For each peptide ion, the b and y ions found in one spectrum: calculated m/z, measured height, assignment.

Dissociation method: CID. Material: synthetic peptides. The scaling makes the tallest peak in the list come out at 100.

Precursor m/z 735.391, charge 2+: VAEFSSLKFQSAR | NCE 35
* 246.16[3] y2
* 300.16[15] b3
* 333.19[13] y3
* 425.25[5] y7^2
* 431.74[5] b8^2
* 447.22[10] b4
* 461.25[33] y4
* 505.27[8] b9^2
* 512.28[13] y9^2
* 534.26[10] b5
* 569.30[10] b10^2
* 585.82[87] y10^2
* 608.32[100] y5
* 612.82[5] b11^2
* 621.29[8] b6
* 648.34[21] b12^2
* 650.34[87] y11^2
* 685.86[64] y12^2
* 849.49[46] y7
* 862.47[5] b8
* 936.53[56] y8
* 1009.54[18] b9
* 1023.56[72] y9
* 1137.59[8] b10
* 1170.63[15] y10
* 1224.63[5] b11
* 1295.66[10] b12
* 1299.67[13] y11

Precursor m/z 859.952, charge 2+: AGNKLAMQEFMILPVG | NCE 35
* 272.16[20] y3
* 371.20[2] b4
* 385.24[26] y4
* 484.29[5] b5
* 498.33[2] y5
* 545.77[1] b10^2
* 555.32[6] b6
* 611.29[3] b11^2
* 629.37[4] y6
* 667.83[14] b12^2
* 686.37[12] b7
* 724.38[26] b13^2
* 738.90[5] y13^2
* 772.90[22] b14^2
* 776.44[4] y7
* 795.92[5] y14^2
* 814.42[29] b8
* 822.44[48] b15^2
* 824.43[4] y15^2
* 905.48[5] y8
* 943.47[4] b9
* 1033.54[5] y9
* 1090.54[8] b10
* 1164.58[4] y10
* 1221.58[9] b11
* 1334.66[39] b12
* 1447.74[100] b13
* 1476.80[1] y13

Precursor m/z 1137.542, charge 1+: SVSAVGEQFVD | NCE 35
* 380.18[1] y3
* 444.25[2] b5
* 508.24[2] y4
* 630.31[10] b7
* 637.28[4] y5
* 694.30[15] y6
* 758.37[17] b8
* 793.37[20] y7
* 864.41[15] y8
* 905.44[67] b9
* 951.44[41] y9
* 1004.50[100] b10
* 1050.51[4] y10

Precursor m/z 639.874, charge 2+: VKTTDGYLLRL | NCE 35
* 228.17[16] b2
* 288.20[5] y2
* 329.22[4] b3
* 401.29[6] y3
* 430.27[1] b4
* 514.37[10] y4
* 545.29[46] b5
* 574.33[30] b10^2
* 590.34[33] y10^2
* 602.31[7] b6
* 677.43[4] y5
* 734.46[60] y6
* 765.38[4] b7
* 849.48[12] y7
* 878.46[4] b8
* 950.53[28] y8
* 991.55[4] b9
* 1051.58[100] y9

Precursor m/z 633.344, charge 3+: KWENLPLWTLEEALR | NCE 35
* 288.20[21] y2
* 309.17[1] y5^2
* 336.18[1] b5^2
* 359.24[16] y3
* 365.71[8] y6^2
* 384.71[8] b6^2
* 416.23[10] y7^2
* 441.25[3] b7^2
* 444.22[3] b3
* 488.28[39] y4
* 509.27[27] y8^2
* 534.29[22] b8^2
* 558.27[4] b4
* 565.81[2] y9^2
* 584.81[46] b9^2
* 614.34[14] y10^2
* 617.33[100] y5
* 641.35[13] b10^2
* 670.88[2] y11^2
* 671.35[42] b5
* 705.87[40] b11^2
* 727.90[2] y12^2
* 730.41[34] y6
* 768.40[2] b6
* 770.40[28] b12^2
* 792.43[3] y13^2
* 805.91[55] b13^2
* 831.46[32] y7
* 862.46[38] b14^2
* 881.49[26] b7
* 885.46[7] y14^2
* 1017.54[7] y8
* 1067.57[11] b8
* 1168.61[6] b9

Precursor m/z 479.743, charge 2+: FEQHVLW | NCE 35
* 205.10[42] y1
* 277.12[9] b2
* 318.18[13] y2
* 377.70[5] b6^2
* 405.18[2] b3
* 417.25[2] y3
* 542.24[3] b4
* 554.31[3] y4
* 641.30[17] b5
* 682.37[14] y5
* 754.39[100] b6
* 811.41[2] y6

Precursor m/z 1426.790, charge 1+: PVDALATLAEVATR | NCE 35
* 446.27[4] y4
* 496.28[1] b5
* 567.31[3] b6
* 646.35[1] y6
* 668.36[1] b7
* 759.44[2] y7
* 781.45[1] b8
* 852.48[1] b9
* 860.48[2] y8
* 931.52[2] y9
* 981.53[2] b10
* 1044.60[2] y10
* 1080.59[2] b11
* 1115.64[100] y11
* 1230.67[4] y12

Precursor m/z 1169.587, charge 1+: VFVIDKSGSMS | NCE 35
* 346.21[6] b3
* 459.30[7] b4
* 468.18[1] y5
* 574.32[16] b5
* 596.27[22] y6
* 702.42[14] b6
* 711.30[26] y7
* 789.45[38] b7
* 824.38[19] y8
* 846.47[17] b8
* 923.45[13] y9
* 933.50[30] b9
* 1064.54[100] b10
* 1070.52[2] y10

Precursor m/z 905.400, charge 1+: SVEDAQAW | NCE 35
* 316.15[2] b3
* 404.19[5] y3
* 431.18[2] b4
* 475.23[2] y4
* 502.21[11] b5
* 590.26[4] y5
* 630.27[27] b6
* 701.31[100] b7
* 719.30[7] y6

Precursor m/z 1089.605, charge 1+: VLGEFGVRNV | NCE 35
* 388.23[2] y3
* 544.32[3] y5
* 546.29[1] b5
* 603.31[2] b6
* 691.39[50] y6
* 702.38[4] b7
* 820.43[2] y7
* 858.48[26] b8
* 877.45[5] y8
* 972.53[17] b9
* 990.54[100] y9